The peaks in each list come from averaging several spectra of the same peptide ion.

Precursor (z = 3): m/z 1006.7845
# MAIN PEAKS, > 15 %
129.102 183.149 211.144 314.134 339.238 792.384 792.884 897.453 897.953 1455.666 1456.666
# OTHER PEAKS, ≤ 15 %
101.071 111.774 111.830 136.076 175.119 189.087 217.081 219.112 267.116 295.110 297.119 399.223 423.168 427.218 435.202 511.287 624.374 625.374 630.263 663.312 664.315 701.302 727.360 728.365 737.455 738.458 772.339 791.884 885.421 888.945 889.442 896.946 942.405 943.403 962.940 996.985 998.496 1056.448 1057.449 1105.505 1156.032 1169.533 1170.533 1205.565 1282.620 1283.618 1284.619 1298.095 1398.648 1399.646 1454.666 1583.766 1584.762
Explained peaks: 630.263 y(5); 701.302 y(6) +A; 772.339 y(7) +A; 885.421 y(8) +L; 998.496 y(9) +L; 962.940 y(17)²⁺; 1105.505 y(20)²⁺ +ADV; 1156.032 y(21)²⁺ +T; 1205.565 y(22)²⁺ +V; 295.110 b(2) +YM; 423.168 b(3) +Q; 129.102 y(1)-H2O; 267.116 a(2); 101.071 Imm-Q; 136.076 Imm-Y
First choice: YMQGQ(+0.98)VTADVSQMAEDQHLLAAHC(+57.02)DAK
Probability correct: 70%
Alternatives: YMQ(+0.98)GQVTADVSQMAEDQHLLAAHC(+57.02)DAK [20%]
The site of the modification is ambiguous.
Taxon: Escherichia coli

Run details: Sample origin: Escherichia coli. Fragmentation used: HCD.